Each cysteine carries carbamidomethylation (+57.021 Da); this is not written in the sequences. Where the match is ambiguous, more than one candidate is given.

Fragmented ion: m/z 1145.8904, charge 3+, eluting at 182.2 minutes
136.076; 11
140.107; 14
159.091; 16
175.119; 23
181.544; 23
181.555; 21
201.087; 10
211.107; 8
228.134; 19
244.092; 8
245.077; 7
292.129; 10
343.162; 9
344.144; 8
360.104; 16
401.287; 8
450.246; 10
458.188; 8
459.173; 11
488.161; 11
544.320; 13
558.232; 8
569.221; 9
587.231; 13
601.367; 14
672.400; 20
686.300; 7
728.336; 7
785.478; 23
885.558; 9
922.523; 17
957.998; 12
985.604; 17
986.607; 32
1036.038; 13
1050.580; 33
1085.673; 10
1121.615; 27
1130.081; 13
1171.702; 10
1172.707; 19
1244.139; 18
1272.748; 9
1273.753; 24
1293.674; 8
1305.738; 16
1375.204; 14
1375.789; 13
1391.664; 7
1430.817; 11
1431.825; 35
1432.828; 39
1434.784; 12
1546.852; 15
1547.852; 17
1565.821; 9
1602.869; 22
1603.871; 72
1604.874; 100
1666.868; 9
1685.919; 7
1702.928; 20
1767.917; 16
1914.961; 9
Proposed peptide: WGDAGAEYVVESTGVFTTMEK(+56.03)AGAHLQGGAK(+56.03)R - 0.90
PTMs: propionylation on K21 and propionylation on K31; Formula: C151H231N41O49S; Explained intensity: 28%; Cleavages seen: 17 of 31; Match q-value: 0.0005; Protein: Glyceraldehyde-3-phosphate dehydrogenase (GAPDH, P04406); Location: 87-118; Protein's organism: Homo sapiens
Peak annotations:
136.076; 11 imm(Y)
140.107; 14 none
159.091; 16 imm(W)
175.119; 23 y1
181.544; 23 none
181.555; 21 none
201.087; 10 none
211.107; 8 none
228.134; 19 none
244.092; 8 internal GDA
245.077; 7 none
292.129; 10 none
343.162; 9 none
344.144; 8 none
360.104; 16 none
401.287; 8 none
450.246; 10 internal AHLQ
458.188; 8 none
459.173; 11 none
488.161; 11 none
544.320; 13 y5
558.232; 8 b6
569.221; 9 none
587.231; 13 none
601.367; 14 none
672.400; 20 none
686.300; 7 none
728.336; 7 none
785.478; 23 none
885.558; 9 none
922.523; 17 y8
957.998; 12 y17²⁺
985.604; 17 none
986.607; 32 none
1036.038; 13 y19²⁺
1050.580; 33 y10
1085.673; 10 none
1121.615; 27 y11
1130.081; 13 y21²⁺
1171.702; 10 none
1172.707; 19 none
1244.139; 18 y23²⁺
1272.748; 9 none
1273.753; 24 none
1293.674; 8 y24²⁺
1305.738; 16 y12
1375.204; 14 y25²⁺
1375.789; 13 none
1391.664; 7 none
1430.817; 11 none
1431.825; 35 none
1432.828; 39 none
1434.784; 12 y13
1546.852; 15 none
1547.852; 17 none
1565.821; 9 y14
1602.869; 22 none
1603.871; 72 none
1604.874; 100 none
1666.868; 9 y15
1685.919; 7 none
1702.928; 20 none
1767.917; 16 y16
1914.961; 9 none

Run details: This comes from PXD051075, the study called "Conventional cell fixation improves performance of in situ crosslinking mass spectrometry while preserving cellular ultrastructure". The study's record names Escherichia coli and Homo sapiens. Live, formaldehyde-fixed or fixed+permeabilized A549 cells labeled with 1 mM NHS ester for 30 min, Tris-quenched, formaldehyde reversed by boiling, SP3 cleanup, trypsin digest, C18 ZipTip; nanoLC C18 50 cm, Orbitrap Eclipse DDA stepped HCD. Sample details: strain: A549; material: cells; treatment: 4% formaldehyde fixation; dose: 1 mM labeling reagent; time: 30 min labeling; medium: Ham's F-12K with 10% FBS. Cleaved with trypsin. Instrument = Orbitrap Eclipse; fragmentation = HCD.